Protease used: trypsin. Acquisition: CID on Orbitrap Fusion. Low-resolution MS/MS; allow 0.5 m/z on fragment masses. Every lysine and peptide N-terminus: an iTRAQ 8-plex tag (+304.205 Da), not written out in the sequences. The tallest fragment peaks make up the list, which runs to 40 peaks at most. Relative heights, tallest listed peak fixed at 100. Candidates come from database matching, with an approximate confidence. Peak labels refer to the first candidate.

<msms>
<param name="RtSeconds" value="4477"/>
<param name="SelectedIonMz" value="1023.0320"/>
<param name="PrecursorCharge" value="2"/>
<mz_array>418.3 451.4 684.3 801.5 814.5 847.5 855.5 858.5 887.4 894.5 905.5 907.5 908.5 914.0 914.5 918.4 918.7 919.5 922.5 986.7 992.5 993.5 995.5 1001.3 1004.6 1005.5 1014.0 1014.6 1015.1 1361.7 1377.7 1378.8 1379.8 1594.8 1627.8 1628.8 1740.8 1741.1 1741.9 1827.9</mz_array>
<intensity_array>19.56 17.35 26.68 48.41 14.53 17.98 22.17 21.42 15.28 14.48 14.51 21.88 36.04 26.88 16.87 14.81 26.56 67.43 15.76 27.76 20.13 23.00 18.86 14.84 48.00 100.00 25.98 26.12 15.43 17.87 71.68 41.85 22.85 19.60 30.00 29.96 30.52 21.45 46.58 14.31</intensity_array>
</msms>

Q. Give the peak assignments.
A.
* 451.4 = y1
* 855.5 = y4
* 1361.7 = y8
* 1627.8 = y10
* 814.5 = y10^2
* 418.3 = b1
* 684.3 = b3
* 847.5 = b4
* 1594.8 = b10
* 1014.0 = p-H2O^2
* 1628.8 = y10+i

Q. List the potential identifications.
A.
1. LHEYNTQFQEK: 90%

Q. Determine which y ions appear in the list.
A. y1, y4, y8 and y10.